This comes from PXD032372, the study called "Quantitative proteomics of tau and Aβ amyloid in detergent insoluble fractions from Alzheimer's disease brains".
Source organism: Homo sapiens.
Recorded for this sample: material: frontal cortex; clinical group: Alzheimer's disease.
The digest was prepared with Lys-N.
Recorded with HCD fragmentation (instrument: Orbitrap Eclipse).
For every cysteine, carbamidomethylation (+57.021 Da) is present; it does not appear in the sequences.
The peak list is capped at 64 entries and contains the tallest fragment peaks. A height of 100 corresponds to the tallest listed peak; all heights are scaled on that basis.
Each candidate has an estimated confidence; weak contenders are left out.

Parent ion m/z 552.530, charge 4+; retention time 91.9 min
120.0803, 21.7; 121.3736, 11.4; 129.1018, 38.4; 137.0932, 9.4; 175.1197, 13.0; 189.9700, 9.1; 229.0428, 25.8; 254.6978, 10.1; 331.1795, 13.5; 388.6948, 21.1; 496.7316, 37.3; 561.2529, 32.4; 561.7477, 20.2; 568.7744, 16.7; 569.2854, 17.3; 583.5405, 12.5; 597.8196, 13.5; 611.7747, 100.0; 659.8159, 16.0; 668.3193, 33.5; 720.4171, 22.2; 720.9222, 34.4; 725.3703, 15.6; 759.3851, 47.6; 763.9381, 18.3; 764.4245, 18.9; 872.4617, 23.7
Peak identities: y1 = 175.1197, y5 2+ = 331.1795, y6 2+ = 388.6948, y8 2+ = 496.7316, y9 2+ = 561.2529, y10 2+ = 611.7747, y11 2+ = 668.3193, b7 = 759.3851, b8 = 872.4617
Interpretation: KSSLLDDLLTESEDMAQRR
Confidence in the match: probable
Competing matches: -
Calculated mass: 2206.0900 Da; Intensity explained: 49%; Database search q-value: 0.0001; Protein: Dynamin-1-like protein (DNM1L, O00429); Organism: Homo sapiens; Observed mass: 2206.091 Da